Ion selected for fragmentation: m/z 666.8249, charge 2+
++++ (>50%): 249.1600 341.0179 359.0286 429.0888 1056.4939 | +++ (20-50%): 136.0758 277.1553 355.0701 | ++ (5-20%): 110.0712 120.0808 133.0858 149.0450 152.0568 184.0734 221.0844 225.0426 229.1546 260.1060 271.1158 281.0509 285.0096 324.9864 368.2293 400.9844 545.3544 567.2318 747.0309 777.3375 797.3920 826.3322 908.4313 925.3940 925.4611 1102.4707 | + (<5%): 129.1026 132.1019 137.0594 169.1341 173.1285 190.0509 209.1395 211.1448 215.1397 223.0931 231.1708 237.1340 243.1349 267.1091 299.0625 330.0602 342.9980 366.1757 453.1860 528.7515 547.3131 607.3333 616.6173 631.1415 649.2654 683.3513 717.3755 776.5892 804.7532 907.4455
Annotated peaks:
249.1600 → a2
1056.4939 → y8
136.0758 → imm. Y
277.1553 → b2
908.4313 → y7-NH3
797.3920 → y6
368.2293 → y3
1102.4707 → b8
925.4611 → y7
110.0712 → imm. H
567.2318 → int(NWEH)
683.3513 → y5
453.1860 → int(WEH)
907.4455 → y7-H2O
231.1708 → y2
528.7515 → y8^2+
132.1019 → y1
366.1757 → int(EHV)
Best candidate: YLMQNWEHVL
ID confidence: confident
Modified residues: none | Chemical formula: C62H89N15O16S | Calculated mass: 1331.6332 Da | Matched intensity: 37% | Organism: Homo sapiens | Observed mass: 1331.635 Da

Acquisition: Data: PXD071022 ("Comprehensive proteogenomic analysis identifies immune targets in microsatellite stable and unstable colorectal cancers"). Sample from Homo sapiens. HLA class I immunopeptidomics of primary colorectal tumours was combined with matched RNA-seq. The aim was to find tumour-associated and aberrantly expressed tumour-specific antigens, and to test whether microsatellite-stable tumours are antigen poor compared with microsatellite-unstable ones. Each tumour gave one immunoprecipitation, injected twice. Recorded for this sample: material: primary tumor tissue (rectum); clinical group: rectum adenocarcinoma; extract: HLA class I peptides (W6/32 immunoprecipitation). Enzyme: none (no digestion step). Acquisition instrument: Orbitrap Ascend.